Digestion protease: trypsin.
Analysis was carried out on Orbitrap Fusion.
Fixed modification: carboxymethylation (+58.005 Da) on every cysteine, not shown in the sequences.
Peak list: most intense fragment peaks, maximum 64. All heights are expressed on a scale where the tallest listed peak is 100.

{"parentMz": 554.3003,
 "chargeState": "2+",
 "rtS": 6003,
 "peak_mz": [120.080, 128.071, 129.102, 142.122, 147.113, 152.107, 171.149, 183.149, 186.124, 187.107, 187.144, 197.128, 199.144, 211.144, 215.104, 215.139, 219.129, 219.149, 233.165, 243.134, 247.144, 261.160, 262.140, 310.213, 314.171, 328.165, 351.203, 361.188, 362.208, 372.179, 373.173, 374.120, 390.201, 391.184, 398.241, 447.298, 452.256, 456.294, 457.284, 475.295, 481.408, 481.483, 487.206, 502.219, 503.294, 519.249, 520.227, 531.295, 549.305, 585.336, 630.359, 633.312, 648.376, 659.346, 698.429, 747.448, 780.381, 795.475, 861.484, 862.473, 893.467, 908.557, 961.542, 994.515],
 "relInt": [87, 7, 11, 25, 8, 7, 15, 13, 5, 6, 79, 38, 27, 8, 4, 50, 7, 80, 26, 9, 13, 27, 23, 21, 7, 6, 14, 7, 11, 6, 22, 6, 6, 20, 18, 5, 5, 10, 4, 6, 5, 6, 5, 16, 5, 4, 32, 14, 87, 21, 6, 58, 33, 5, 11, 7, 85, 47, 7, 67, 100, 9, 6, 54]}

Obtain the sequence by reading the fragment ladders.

The precursor ion at m/z 554.3003 carries charge 2+, so its neutral mass is 1106.586 Da.

y series, read from the C-terminus, beginning at water plus a proton (19.018):
y1 147.113: +128.095 = K
y2 262.140: +115.027 = D
y3 391.184: +129.044 = E
y4 520.227: +129.043 = E
y5 633.312: +113.085 = L/I
y6 780.381: +147.069 = F
y7 893.467: +113.086 = L/I
y8 994.515: +101.048 = T
From: last y ion; to: whole peptide (MH+); difference: 113.08 = L/I

b ladder as read from the N-terminus, with a proton (1.007) as the base:
b2 215.139: +214.132 = a gap consistent with L/I + T
b4 475.295: +260.156 = a gap consistent with F + L/I

The match is the peptide ITLFLEEDK. Its calculated mass is 1106.586 Da. The ladders do not distinguish L from I.

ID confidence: very high
Annotation:
* 120.080 = F immonium
* 129.102 = y1-18
* 147.113 = y1
* 187.144 = a2
* 197.128 = b2-18
* 215.139 = b2
* 233.165 = internal-LF-28
* 243.134 = internal-LE
* 261.160 = internal-LF
* 262.140 = y2
* 310.213 = b3-18
* 362.208 = internal-TLF
* 372.179 = internal-LEE
* 373.173 = y3-18
* 374.120 = internal-EED
* 390.201 = internal-FLE
* 391.184 = y3
* 447.298 = a4
* 457.284 = b4-18
* 475.295 = b4
* 487.206 = internal-LEED
* 502.219 = y4-18
* 519.249 = internal-FLEE
* 520.227 = y4
* 633.312 = y5
* 780.381 = y6
* 893.467 = y7
* 994.515 = y8
Probably co-isolated: FVNVVPTFGK (2+, m/z 554.31): b2 247.144, y3 351.203, b3 361.188, y4 452.256, y5 549.305, y6 648.376, y7 747.448, y8 861.484